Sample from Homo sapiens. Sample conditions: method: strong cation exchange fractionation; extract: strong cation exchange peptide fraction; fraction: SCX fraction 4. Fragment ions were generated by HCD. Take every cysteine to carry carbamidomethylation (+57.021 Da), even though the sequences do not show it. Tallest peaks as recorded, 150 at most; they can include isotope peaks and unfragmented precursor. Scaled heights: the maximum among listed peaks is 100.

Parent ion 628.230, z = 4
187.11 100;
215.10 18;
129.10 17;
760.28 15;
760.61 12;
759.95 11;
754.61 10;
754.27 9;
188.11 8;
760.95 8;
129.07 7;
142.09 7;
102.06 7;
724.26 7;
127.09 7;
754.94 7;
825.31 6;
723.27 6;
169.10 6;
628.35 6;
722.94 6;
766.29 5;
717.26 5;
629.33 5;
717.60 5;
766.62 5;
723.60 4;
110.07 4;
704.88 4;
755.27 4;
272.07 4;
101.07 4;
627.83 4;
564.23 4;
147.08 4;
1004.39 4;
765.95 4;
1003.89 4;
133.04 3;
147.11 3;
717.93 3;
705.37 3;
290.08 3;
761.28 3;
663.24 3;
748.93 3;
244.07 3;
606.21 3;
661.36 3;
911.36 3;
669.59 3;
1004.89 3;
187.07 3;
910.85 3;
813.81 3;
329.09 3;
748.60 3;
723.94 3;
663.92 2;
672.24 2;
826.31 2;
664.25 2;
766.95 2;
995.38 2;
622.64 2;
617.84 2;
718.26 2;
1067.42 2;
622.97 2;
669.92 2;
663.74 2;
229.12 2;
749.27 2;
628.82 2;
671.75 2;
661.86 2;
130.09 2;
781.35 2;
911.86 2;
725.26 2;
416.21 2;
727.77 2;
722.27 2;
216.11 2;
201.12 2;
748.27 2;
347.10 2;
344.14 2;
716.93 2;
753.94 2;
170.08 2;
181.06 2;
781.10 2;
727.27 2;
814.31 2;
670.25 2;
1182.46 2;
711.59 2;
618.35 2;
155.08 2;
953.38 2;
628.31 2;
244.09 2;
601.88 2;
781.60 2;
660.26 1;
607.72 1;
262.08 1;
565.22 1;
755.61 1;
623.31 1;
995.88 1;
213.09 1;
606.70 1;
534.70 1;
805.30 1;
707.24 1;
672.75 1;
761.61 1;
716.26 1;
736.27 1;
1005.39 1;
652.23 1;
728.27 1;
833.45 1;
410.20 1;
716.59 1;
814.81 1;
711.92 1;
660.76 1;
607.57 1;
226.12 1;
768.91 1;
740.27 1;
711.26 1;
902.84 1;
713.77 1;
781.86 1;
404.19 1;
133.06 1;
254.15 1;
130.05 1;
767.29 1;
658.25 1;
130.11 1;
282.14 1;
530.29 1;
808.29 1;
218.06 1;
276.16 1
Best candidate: DVECGEGHFCHDNQTCCRDN [0.99]
PTMs: only the fixed ones; Cleavages seen: 15 of 19; Protein's organism: Homo sapiens; Measured neutral mass: 2508.891 Da; Order not shown by the fragments: D1-V2, G5-E6, G7-H8, R18-D19
Assigned peaks:
| m/z | ion |
|---|---|
| 101.07 | Q immonium |
| 102.06 | E immonium |
| 110.07 | H immonium |
| 133.06 | y1 |
| 187.11 | a2 |
| 188.11 | a2 iso1 |
| 215.10 | b2 |
| 216.11 | b2 iso1 |
| 344.14 | b3 |
| 404.19 | y3 |
| 564.23 | y4 |
| 607.57 | y14+++ |
| 660.26 | y10++ |
| 660.76 | y10++ iso1 |
| 669.59 | y16+++ |
| 669.92 | y16+++ iso1 |
| 672.24 | b6-H2O |
| 707.24 | y5-NH3 |
| 722.27 | b12++ |
| 722.94 | y17+++ |
| 723.27 | y17+++ iso1 |
| 723.60 | y17+++ iso2 |
| 723.94 | y17+++ iso3 |
| 724.26 | y5 |
| 725.26 | y5 iso1 |
| 740.27 | y11++ |
| 765.95 | y18+++ |
| 766.29 | y18+++ iso1 |
| 766.62 | y18+++ iso2 |
| 766.95 | y18+++ iso3 |
| 805.30 | y12-NH3++ |
| 808.29 | y6-NH3 |
| 813.81 | y12++ |
| 814.31 | y12++ iso1 |
| 814.81 | y12++ iso2 |
| 825.31 | y6 |
| 826.31 | y6 iso1 |
| 910.85 | y14++ |
| 911.36 | y14++ iso1 |
| 911.86 | y14++ iso2 |
| 953.38 | y7 |
| 995.38 | y16-NH3++ |
| 995.88 | y16-NH3++ iso1 |
| 1003.89 | y16++ |
| 1004.39 | y16++ iso1 |
| 1004.89 | y16++ iso2 |
| 1005.39 | y16++ iso3 |
| 1067.42 | y8 |
| 1182.46 | y9 |